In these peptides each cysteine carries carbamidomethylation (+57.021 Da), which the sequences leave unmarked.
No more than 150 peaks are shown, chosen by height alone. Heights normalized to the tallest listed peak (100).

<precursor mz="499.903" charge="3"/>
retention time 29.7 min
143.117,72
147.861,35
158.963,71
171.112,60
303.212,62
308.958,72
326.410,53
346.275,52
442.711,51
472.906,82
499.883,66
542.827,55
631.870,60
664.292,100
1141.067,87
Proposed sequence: AVADAEGHAEEDKR
Confidence in the match: low
What each peak is: 664.292 -> y12++ | 143.117 -> a2 | 303.212 -> y2 | 171.112 -> b2 | 442.711 -> y7++

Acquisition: Conditions of this sample: organism: Bdellovibrio bacteriovorus; material: cells; extract: whole cell extract; method: Q Exactive, HCD, 120 min gradient. Digestion of the proteins employed trypsin. Dissociation method: HCD.